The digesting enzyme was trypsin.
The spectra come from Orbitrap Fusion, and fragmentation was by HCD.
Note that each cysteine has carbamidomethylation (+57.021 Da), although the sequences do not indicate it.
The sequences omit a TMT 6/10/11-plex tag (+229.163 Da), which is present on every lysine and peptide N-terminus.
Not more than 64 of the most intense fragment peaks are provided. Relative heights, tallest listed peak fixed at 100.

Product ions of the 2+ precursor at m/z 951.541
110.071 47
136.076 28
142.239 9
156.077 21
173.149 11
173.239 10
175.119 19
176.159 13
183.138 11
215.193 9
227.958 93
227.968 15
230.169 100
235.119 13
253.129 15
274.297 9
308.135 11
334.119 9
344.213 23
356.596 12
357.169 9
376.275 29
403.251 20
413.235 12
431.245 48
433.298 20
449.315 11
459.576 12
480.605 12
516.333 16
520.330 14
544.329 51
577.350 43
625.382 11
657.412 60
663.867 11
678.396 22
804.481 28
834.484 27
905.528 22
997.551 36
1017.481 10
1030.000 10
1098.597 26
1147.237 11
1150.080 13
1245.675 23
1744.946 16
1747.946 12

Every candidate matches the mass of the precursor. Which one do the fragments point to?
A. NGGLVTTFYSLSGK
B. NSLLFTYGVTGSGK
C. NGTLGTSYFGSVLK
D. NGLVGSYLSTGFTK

NSLLFTYGVTGSGK, candidate B.

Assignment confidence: confident, 99%
Annotation:
y1: 376.275
y2: 433.298
y3: 520.330
y4: 577.350
y5: 678.396
y7: 834.484
y8: 997.551
y9: 1098.597
y10: 1245.675
b1: 344.213
b2: 431.245
b3: 544.329
b4: 657.412
b5: 804.481
b6: 905.528
b2-H2O: 413.235
a2: 403.251
a3: 516.333
imm Y: 136.076
intact tag: 230.169